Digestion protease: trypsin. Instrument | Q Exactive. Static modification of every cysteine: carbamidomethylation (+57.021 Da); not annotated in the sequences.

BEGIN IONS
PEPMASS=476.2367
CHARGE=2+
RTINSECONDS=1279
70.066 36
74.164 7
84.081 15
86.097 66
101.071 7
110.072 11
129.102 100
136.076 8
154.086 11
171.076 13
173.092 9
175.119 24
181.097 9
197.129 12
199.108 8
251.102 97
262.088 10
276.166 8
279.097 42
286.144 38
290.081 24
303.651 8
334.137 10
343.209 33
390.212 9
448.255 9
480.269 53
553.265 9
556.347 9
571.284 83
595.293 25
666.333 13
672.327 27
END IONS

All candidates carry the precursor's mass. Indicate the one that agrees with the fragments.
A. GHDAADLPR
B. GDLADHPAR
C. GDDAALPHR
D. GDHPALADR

Candidate B. Looking at matched b and y ions, we get 1 for A, 6 for B, 2 for C and 2 for D.

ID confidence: confident, 99%
Annotated peaks: imm(L/I) at 86.10 | y4 at 480.27 | imm(P) at 70.07 | y3 at 343.21 | y5 at 595.29 | y1 at 175.12 | y6 at 666.33 | imm(H) at 110.07 | y7^2+ at 390.21